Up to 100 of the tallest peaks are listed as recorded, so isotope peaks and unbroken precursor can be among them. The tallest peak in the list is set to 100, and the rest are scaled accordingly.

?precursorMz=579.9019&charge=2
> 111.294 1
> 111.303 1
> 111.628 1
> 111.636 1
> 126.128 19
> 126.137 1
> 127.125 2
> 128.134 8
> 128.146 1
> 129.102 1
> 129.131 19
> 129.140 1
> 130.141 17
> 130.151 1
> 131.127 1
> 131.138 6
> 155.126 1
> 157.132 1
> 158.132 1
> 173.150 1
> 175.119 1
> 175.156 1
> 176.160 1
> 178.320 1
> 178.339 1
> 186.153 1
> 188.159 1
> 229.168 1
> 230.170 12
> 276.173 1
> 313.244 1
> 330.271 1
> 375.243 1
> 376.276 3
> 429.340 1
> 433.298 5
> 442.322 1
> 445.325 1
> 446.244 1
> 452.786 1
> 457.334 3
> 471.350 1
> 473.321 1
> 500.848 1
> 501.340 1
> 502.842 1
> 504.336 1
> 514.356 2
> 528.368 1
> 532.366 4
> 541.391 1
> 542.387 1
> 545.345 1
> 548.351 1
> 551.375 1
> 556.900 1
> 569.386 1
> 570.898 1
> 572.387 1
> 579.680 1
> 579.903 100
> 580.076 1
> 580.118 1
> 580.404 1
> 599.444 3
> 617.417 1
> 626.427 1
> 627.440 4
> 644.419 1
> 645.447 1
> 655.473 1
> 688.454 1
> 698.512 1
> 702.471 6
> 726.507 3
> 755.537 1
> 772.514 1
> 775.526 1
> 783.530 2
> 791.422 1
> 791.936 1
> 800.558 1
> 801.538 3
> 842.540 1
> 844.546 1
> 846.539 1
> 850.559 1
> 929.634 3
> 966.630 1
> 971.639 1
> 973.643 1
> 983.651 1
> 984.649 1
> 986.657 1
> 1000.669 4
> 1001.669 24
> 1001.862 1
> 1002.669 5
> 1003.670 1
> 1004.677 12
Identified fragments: y1 +K[+229.1629] (376.276), y2 +G (433.298), y3 +V (532.366), y4 +I (645.447), y5 +G (702.471), y6 +V (801.538), b2 +K[+229.1629]V (457.334), b3 +G (514.356), b4 +I (627.440), b5 +V (726.507), b6 +G (783.530), a1 (330.271), a2 (429.340), a4 (599.444), a5 (698.512), a6 (755.537), precursor-H2O++ (570.898), precursor++ (579.903), intact tag (230.170), reporter (126.128), reporter (127.125), reporter (128.134), reporter (129.131), reporter (129.140), reporter (130.141), reporter (131.138), precursor++ M+1 (580.404)
Top candidate: K[+229.1629]VGIVGK[+229.1629] 0.60 or [+229.1629]-KVGIVGK[+229.1629] 0.25
These differ only in where the modification sits.
Protein's organism: Homo sapiens
Precursor neutral mass: 1157.789 Da

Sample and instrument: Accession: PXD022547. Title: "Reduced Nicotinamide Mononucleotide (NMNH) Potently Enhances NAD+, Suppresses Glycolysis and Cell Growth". The sample analysed here came from Homo sapiens. Sample conditions: material: cultured cells. Proteins were cut into peptides with trypsin. The peptide ions were fragmented by HCD; the mass spectrometer was Orbitrap Fusion Lumos.